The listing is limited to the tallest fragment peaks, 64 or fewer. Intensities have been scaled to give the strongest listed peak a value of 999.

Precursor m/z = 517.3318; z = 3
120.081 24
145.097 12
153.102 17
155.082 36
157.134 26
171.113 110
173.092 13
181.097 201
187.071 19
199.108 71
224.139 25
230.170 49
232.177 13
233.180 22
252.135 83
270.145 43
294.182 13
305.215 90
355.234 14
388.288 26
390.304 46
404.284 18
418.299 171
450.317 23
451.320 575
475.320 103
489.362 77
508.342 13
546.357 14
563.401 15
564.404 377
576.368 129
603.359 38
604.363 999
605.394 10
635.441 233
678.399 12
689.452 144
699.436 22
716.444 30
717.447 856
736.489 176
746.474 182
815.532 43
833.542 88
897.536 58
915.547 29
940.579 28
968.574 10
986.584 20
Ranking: {"[+304.2071]-IGELPTALK[+304.2071]": "firm"}
Chemical formula: C59[13C]14H126N12[15N]4O19
Share of listed intensity explained: 87%
Backbone bonds with an ion: 8 of 8
Protein match: Cytoskeleton-associated protein 5 (Ckap5, A0A8I6ALB1)
Position in protein: 898-906
Species: Rattus norvegicus
Precursor neutral mass: 1548.974 Da
Specificity: one end was not made by the enzyme
Residues the ladder does not order: none
Peak assignments:
int(TA-CO) 145.097
int(TA-H2O) 155.082
int(PT-CO) 171.113
int(TA) 173.092
int(PT-H2O) 181.097
int(GE) 187.071
int(PT) 199.108
int(PTA-H2O) 252.135
int(PTA) 270.145
intact tag 305.215
a1 390.304
b1 418.299
y1 451.320
b2 475.320
y2 564.404
a3 576.368
b3 604.363
y3 635.441
a4 689.452
b4-H2O 699.436
b4 717.447
y4 736.489
y5-H2O 815.532
y5 833.542
b6-H2O 897.536
b6 915.547
b7-H2O 968.574
b7 986.584

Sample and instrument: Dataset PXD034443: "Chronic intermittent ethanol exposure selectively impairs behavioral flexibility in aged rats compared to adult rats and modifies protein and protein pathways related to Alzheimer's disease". Sample organism: Rattus norvegicus. Experimental condition: material: hippocampus; time: young adult (8 weeks old at start); tmt mix: ethanol gavage and water gavage rats; fraction: 11. Proteins were digested with trypsin. Run on Q Exactive HF.